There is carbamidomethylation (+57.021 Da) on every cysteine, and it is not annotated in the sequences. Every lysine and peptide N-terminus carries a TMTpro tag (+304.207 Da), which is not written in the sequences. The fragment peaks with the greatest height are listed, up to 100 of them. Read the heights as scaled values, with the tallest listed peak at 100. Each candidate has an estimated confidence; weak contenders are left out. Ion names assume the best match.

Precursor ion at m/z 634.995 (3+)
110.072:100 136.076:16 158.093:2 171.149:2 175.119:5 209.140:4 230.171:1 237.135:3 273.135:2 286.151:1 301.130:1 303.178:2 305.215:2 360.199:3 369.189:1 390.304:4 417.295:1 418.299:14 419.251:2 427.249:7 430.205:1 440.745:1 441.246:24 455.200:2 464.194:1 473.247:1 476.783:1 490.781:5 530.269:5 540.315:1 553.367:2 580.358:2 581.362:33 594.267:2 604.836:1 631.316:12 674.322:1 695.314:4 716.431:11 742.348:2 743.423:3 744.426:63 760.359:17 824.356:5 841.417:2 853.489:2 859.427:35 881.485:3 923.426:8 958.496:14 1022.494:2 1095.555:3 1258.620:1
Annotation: 175.119 y1 +R, 303.178 y3 +GA, 594.267 y6 +GSM[Oxidation], 695.314 y7 +T, 824.356 y8 +E, 923.426 y9 +V, 1022.494 y10 +V, 418.299 b1 +I, 581.362 b2 +Y, 744.426 b3 +Y, 881.485 b4 +H, 441.246 b4++, 490.781 b5++ +V, 540.315 b6++ +V, 604.836 b7++ +E, 158.093 y1-NH3, 286.151 y3-NH3, 473.247 y5-CH4SO, 530.269 y6-CH4SO, 631.316 y7-CH4SO, 760.359 y8-CH4SO, 859.427 y9-CH4SO, 958.496 y10-CH4SO, 1095.555 y11-CH4SO, 1258.620 y12-CH4SO, 390.304 a1, 553.367 a2, 716.431 a3, 853.489 a4, 209.140 int HV-CO, 237.135 int HV, 273.135 int YH-CO, 301.130 int YH, 464.194 int YYH, 110.072 imm. H, 136.076 imm. Y, 305.215 tag ion
Leading candidate: IYYHVVETGSM[Oxidation]GAR
Reliability: very strong, 99%
PTMs: oxidation on M11; Share of listed intensity explained: 92%; Backbone bonds with an ion: 10 of 13; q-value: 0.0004; Species: Homo sapiens

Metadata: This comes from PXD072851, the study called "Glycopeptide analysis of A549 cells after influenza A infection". Experimental condition: organism: Homo sapiens; influenza A virus; strain: A549; material: cells; fraction: F13. The digest was prepared with trypsin. For these spectra the fragmentation method was HCD.